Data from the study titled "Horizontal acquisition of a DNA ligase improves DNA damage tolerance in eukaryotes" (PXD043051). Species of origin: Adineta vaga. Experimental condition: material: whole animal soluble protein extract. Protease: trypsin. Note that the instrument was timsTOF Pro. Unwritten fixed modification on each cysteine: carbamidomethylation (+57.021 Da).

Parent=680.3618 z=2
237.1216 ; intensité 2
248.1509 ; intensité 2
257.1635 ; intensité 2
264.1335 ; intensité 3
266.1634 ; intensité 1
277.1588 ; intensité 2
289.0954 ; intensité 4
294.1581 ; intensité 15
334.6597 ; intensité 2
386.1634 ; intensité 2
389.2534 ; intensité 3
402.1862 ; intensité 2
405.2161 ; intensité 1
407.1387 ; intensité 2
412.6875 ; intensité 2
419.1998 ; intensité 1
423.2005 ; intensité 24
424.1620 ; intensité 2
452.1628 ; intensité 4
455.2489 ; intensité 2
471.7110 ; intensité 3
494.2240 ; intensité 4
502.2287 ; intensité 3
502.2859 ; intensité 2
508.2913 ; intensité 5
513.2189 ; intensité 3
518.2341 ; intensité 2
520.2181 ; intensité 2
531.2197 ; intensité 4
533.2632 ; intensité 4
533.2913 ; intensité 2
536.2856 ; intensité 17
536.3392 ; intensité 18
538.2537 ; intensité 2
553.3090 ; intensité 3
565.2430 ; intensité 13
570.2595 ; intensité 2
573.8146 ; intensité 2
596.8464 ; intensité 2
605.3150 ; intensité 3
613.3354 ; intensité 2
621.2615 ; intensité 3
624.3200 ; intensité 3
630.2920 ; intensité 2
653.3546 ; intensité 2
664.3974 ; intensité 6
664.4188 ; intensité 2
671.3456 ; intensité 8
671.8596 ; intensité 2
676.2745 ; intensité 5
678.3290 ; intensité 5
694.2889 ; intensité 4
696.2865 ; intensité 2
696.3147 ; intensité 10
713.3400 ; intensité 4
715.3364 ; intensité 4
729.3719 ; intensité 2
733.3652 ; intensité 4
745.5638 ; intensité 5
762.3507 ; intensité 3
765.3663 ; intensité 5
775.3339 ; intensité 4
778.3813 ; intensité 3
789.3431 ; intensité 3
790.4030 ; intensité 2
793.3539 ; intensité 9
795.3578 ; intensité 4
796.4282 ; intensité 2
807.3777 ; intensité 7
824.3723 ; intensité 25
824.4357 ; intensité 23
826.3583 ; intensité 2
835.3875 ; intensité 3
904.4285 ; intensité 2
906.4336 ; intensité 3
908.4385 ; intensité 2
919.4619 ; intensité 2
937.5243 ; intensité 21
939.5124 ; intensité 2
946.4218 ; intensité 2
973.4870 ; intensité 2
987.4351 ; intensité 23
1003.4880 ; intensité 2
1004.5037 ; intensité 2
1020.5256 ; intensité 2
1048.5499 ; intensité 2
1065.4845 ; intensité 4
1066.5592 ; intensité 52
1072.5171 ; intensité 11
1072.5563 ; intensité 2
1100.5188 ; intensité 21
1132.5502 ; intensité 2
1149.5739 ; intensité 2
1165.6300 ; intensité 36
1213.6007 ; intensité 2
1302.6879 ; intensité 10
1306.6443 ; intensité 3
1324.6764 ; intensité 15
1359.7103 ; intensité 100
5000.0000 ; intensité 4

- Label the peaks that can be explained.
  y4	536.34
y5 +Q	664.40
y6 +C	824.44
y7 +I	937.52
y8 +E	1066.56
y9 +V	1165.63
y10 +H	1302.69
b3 +GHV	294.16
b4 +E	423.20
b5 +I	536.29
b6 +C	696.31
b7 +Q	824.37
b7^2	412.69
b8 +Y	987.44
b8^2	494.22
b9 +L	1100.52
b10 +I	1213.60
y8-18	1048.55
a3	266.16
a5	508.29
p-18^2	671.35
p	1359.71
int CQ	289.10
int QYL	405.22
int CQY	452.16
int EICQ	531.22
int ICQY	565.24

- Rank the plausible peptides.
  GHVEICQYLIK, 99%

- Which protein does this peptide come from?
  Beta-galactosidase (EDS130_LOCUS1856, A0A813NY09, Adineta ricciae), residues 1213 to 1223 (other genes whose proteins hold it: 1).

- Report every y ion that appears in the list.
  y4, y5, y6, y7, y8, y9 and y10.

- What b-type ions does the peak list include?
  b3, b4, b5, b6, b7, b8, b9 and b10.

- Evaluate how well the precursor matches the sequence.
  By calculation the m/z is 680.3581, which means an error of +5.4 ppm.